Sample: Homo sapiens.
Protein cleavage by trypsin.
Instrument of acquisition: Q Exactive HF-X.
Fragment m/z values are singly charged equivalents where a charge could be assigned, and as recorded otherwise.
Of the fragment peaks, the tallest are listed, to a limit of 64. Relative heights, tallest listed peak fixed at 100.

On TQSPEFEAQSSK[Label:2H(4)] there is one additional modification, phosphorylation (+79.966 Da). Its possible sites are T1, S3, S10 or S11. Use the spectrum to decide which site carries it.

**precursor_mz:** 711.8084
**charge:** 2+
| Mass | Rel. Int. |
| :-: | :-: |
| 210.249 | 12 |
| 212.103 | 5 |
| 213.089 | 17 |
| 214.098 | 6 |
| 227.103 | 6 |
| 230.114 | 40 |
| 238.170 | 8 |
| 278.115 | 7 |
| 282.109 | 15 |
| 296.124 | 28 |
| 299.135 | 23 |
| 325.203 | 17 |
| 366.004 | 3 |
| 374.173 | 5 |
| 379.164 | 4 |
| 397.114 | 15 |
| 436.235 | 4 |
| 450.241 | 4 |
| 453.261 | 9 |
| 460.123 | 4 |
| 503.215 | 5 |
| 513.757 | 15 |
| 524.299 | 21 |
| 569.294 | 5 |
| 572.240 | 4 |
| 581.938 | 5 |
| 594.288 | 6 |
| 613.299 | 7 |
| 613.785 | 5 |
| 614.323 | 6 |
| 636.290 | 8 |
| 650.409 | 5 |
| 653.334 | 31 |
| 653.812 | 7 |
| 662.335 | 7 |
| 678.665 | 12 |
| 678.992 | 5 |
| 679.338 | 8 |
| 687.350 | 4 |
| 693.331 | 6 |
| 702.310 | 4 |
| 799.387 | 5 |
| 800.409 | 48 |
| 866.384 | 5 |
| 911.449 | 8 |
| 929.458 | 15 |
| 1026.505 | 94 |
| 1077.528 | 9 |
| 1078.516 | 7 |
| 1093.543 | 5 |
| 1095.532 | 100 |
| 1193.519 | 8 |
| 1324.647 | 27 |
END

Ion(s) b2 at 230.114 and y10 at 1193.519: match for S3, no match for T1. There is a fit between y6 at 653.334, y7 at 800.409 and y9 at 1026.505 and S3, and none between y6 at 653.334, y7 at 800.409 and y9 at 1026.505 and S10. The modification must be on S3, not on S11, to fit y6 at 653.334, y7 at 800.409 and y9 at 1026.505. The answer is S3, corresponding to TQS[Phospho]PEFEAQSSK[Label:2H(4)].

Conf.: 0.99
What each peak is: [(1095.53, "y10-98"), (1026.51, "y9"), (800.41, "y7"), (230.11, "b2"), (653.33, "y6"), (299.14, "b3-98"), (524.30, "y5"), (213.09, "b2-17"), (325.20, "y3"), (929.46, "y8"), (513.76, "y9(2+)"), (397.11, "b3"), (453.26, "y4"), (238.17, "y2"), (911.45, "y8-18"), (1193.52, "y10"), (227.10, "internal PE"), (503.22, "internal PEFE"), (374.17, "internal PEF"), (212.10, "b2-18"), (702.31, "internal PEFEAQ"), (436.24, "y4-17")]